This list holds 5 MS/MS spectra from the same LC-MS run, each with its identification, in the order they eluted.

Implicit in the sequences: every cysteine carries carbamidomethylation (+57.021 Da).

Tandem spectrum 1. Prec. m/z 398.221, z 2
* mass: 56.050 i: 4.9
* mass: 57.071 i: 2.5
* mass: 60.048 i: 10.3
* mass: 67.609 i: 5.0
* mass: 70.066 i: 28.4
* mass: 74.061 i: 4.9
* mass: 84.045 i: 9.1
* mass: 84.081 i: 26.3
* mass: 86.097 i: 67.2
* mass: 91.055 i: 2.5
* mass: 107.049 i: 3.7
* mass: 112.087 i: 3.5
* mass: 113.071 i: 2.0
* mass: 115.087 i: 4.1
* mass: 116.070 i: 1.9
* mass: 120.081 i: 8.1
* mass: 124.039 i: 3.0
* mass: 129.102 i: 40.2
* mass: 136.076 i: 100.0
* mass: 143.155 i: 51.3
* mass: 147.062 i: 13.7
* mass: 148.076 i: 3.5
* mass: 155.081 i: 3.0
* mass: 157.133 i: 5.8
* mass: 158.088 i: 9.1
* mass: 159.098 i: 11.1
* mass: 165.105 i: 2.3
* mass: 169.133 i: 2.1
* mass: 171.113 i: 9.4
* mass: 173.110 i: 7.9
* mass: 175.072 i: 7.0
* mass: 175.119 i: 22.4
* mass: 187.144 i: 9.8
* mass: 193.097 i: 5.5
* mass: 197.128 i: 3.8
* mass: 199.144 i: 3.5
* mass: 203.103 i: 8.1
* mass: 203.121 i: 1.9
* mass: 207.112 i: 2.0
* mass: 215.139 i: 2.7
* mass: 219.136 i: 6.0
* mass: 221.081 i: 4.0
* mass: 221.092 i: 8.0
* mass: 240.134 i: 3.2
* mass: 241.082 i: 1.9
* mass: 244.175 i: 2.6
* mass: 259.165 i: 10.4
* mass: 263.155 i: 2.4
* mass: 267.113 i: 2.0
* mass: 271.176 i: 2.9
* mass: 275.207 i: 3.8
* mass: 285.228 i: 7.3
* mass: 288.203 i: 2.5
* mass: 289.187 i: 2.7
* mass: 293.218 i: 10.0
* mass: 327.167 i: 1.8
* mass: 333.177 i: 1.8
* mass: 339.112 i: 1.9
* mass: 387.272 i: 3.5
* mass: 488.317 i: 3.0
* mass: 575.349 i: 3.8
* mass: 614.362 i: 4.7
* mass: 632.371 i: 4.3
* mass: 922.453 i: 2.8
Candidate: YGSTVIR 0.99
Modified residues: none; Bonds covered: 6 of 6
Matched peaks:
| m/z | ion |
|---|---|
| 175.119 | y1 |
| 288.203 | y2 |
| 387.272 | y3 |
| 488.317 | y4 |
| 575.349 | y5 |
| 632.371 | y6 |
| 221.092 | b2 |
| 271.176 | y2-NH3 |
| 614.362 | y6-H2O |
| 193.097 | a2 |
| 74.061 | imm T |
| 86.097 | imm L/I |
| 112.087 | imm R-NH3 |
| 136.076 | imm Y |

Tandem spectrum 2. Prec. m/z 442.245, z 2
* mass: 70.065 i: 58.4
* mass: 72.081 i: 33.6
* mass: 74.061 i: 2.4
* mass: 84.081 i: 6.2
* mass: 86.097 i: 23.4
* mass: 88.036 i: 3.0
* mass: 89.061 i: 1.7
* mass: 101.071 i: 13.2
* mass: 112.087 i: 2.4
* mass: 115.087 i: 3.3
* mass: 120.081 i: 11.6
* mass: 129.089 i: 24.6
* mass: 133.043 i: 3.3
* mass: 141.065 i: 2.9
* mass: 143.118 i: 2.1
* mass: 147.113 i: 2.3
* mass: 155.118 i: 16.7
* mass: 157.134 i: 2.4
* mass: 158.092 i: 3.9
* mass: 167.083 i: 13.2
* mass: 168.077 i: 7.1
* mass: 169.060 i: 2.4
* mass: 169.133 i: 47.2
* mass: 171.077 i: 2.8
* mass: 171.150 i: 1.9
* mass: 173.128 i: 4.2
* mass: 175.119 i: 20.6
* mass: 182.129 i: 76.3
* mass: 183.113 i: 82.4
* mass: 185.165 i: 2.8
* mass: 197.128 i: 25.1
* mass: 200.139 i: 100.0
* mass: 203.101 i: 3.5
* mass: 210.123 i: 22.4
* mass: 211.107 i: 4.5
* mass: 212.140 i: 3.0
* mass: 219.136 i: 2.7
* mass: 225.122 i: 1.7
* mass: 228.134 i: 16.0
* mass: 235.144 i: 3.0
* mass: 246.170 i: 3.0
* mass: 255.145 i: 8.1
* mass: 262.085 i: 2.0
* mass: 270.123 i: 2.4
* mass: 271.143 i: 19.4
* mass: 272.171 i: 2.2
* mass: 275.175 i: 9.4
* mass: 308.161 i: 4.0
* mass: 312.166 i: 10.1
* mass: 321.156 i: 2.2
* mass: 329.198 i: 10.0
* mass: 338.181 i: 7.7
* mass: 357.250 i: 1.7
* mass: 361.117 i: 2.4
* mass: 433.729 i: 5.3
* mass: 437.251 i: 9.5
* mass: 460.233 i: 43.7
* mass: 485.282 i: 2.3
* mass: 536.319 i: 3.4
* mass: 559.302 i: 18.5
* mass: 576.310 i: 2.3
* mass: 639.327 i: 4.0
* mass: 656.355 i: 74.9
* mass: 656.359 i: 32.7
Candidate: QVPVMGPR 0.99
Modified residues: none; Bonds covered: 5 of 7
Matched peaks:
| m/z | ion |
|---|---|
| 175.119 | y1 |
| 272.171 | y2 |
| 460.233 | y4 |
| 559.302 | y5 |
| 656.355 | y6 |
| 228.134 | b2 |
| 158.092 | y1-NH3 |
| 255.145 | y2-NH3 |
| 312.166 | y3-NH3 |
| 639.327 | y6-NH3 |
| 210.123 | b2-H2O |
| 211.107 | b2-NH3 |
| 308.161 | b3-NH3 |
| 101.071 | a1 |
| 200.139 | a2 |
| 433.729 | precursor-NH3++ |
| 169.133 | internal VP-CO |
| 197.128 | internal VP |
| 70.065 | imm P |
| 72.081 | imm V |
| 112.087 | imm R-NH3 |

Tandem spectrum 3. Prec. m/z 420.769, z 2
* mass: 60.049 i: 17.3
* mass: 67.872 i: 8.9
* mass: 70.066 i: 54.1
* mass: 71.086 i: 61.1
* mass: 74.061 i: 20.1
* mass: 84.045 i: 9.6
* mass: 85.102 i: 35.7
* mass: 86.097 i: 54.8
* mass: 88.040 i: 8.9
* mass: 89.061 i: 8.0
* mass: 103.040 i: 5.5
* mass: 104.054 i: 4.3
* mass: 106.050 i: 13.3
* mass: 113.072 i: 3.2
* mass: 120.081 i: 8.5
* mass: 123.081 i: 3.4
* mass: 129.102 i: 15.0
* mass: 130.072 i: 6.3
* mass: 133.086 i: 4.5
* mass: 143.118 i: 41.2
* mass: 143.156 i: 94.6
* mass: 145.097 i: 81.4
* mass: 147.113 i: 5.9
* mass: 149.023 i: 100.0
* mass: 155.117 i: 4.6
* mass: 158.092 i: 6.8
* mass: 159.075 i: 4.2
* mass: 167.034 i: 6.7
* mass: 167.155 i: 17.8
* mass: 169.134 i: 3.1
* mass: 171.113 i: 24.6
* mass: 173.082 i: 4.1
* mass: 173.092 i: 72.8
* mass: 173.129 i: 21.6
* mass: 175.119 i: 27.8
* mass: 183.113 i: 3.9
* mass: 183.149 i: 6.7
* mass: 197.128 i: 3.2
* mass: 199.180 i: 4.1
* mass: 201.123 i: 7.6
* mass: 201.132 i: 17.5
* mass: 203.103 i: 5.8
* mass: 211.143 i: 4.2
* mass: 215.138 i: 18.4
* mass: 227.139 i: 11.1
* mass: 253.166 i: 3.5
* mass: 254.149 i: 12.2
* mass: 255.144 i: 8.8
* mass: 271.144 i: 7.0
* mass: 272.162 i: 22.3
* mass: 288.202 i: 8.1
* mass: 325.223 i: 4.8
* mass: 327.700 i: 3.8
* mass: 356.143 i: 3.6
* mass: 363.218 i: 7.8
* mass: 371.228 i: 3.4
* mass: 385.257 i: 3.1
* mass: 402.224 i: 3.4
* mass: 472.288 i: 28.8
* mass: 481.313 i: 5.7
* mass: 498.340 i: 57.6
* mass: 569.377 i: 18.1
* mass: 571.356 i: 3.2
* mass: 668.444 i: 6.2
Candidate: TAVAPLLR 0.98
Modified residues: none; Bonds covered: 5 of 7
Matched peaks:
| m/z | ion |
|---|---|
| 175.119 | y1 |
| 288.202 | y2 |
| 498.340 | y4 |
| 569.377 | y5 |
| 668.444 | y6 |
| 173.092 | b2 |
| 272.162 | b3 |
| 158.092 | y1-NH3 |
| 481.313 | y4-NH3 |
| 254.149 | b3-H2O |
| 74.061 | a1 |
| 145.097 | a2 |
| 70.066 | imm P |
| 86.097 | imm L/I |

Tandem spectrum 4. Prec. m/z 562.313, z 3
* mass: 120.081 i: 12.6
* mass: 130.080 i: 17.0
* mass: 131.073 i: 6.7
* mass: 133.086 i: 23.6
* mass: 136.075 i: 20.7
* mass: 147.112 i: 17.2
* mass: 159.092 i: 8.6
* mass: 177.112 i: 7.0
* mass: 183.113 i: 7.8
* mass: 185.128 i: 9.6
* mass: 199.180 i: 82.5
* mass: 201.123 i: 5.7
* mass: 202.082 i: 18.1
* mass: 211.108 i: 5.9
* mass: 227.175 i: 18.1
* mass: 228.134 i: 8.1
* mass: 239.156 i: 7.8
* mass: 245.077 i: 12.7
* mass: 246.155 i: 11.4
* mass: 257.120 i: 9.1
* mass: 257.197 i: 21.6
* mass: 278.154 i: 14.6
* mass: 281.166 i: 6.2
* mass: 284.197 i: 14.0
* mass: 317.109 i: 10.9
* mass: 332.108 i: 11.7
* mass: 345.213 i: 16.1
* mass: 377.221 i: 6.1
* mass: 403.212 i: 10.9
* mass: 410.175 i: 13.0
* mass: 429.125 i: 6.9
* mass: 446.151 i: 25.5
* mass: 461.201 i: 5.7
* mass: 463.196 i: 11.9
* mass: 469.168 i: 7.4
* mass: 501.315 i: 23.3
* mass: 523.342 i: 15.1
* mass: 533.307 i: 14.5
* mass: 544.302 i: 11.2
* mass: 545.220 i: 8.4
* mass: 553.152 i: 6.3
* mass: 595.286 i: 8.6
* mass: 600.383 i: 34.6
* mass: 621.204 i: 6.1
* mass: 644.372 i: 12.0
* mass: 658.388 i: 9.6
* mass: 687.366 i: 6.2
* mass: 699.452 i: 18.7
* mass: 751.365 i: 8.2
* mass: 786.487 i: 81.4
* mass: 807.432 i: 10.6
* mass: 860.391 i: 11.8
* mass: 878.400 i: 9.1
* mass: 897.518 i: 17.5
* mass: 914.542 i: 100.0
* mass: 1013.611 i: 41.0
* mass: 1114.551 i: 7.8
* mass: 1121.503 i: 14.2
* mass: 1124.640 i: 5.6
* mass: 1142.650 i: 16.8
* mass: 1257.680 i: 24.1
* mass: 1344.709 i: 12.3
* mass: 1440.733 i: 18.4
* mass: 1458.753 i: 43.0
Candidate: IINSDEVQSVVRPTK 0.99
Modified residues: none; Bonds covered: 12 of 14
Matched peaks:
| m/z | ion |
|---|---|
| 147.112 | y1 |
| 345.213 | y3 |
| 501.315 | y4 |
| 600.383 | y5 |
| 699.452 | y6 |
| 786.487 | y7 |
| 914.542 | y8 |
| 1013.611 | y9 |
| 1142.650 | y10 |
| 1257.680 | y11 |
| 1344.709 | y12 |
| 1458.753 | y13 |
| 227.175 | b2 |
| 897.518 | y8-NH3 |
| 1124.640 | y10-H2O |
| 1440.733 | y13-H2O |
| 199.180 | a2 |
| 202.082 | internal NS |
| 228.134 | internal IN |
| 245.077 | internal DE |
| 317.109 | internal NSD |
| 332.108 | internal SDE |
| 446.151 | internal NSDE |

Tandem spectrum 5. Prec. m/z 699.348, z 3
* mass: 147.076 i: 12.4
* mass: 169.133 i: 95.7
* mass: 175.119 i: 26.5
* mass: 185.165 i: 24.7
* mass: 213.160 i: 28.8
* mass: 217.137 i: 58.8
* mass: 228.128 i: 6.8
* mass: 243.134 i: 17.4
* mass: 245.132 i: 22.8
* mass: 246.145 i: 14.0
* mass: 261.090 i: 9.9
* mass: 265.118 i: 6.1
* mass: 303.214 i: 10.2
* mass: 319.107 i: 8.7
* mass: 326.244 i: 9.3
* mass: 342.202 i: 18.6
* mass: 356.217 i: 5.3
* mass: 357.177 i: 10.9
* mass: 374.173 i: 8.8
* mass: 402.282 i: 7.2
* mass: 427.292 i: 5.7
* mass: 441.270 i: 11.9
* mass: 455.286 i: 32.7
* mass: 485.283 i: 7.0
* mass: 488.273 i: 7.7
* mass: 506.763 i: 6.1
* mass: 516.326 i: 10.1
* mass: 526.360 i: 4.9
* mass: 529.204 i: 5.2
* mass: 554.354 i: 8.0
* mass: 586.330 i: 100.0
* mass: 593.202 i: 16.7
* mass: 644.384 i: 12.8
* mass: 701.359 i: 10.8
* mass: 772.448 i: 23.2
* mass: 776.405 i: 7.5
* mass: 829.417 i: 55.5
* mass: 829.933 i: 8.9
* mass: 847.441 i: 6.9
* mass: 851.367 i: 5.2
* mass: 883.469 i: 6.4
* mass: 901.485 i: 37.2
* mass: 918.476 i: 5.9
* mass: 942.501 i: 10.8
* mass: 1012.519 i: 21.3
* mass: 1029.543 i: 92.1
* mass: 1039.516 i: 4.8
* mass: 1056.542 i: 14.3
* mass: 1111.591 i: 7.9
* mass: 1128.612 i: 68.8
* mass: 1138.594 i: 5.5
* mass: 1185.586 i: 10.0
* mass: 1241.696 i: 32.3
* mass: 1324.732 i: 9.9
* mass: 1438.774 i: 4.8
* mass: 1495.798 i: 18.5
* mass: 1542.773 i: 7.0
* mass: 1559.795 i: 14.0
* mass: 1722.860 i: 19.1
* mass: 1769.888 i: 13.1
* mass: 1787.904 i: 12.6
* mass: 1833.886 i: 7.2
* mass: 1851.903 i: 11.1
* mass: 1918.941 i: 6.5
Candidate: LMEYGNM[+15.9949]LVQEQQNVKR 0.99
Modified residues: oxidation on M7; Bonds covered: 13 of 16
Matched peaks:
| m/z | ion |
|---|---|
| 175.119 | y1 |
| 303.214 | y2 |
| 402.282 | y3 |
| 516.326 | y4 |
| 644.384 | y5 |
| 772.448 | y6 |
| 901.485 | y7 |
| 1029.543 | y8 |
| 1128.612 | y9 |
| 1241.696 | y10 |
| 1559.795 | y13 |
| 1722.860 | y14 |
| 1851.903 | y15 |
| 245.132 | b2 |
| 374.173 | b3 |
| 883.469 | y7-H2O |
| 1012.519 | y8-NH3 |
| 506.763 | y8-NH3++ |
| 1111.591 | y9-NH3 |
| 1324.732 | y11-CH4SO |
| 1438.774 | y12-CH4SO |
| 1495.798 | y13-CH4SO |
| 1542.773 | y13-NH3 |
| 1787.904 | y15-CH4SO |
| 1833.886 | y15-H2O |
| 1918.941 | y16-CH4SO |
| 217.137 | a2 |
| 261.090 | internal ME |
| 319.107 | internal GNM[+15.9949] |
| 357.177 | internal VQE |
Likely co-fragmented peptide: VLENLGADPSNIR [z=2] - b2 213.160, b3 342.202, y5 586.330, y6 701.359, y8 829.417, y9 942.501, y10 1056.542, y11 1185.586

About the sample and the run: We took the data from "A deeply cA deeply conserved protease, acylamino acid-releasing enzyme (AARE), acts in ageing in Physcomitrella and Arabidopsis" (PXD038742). Conditions of this sample: organism: Physcomitrella patens. enzyme=trypsin. Recorded on Q Exactive.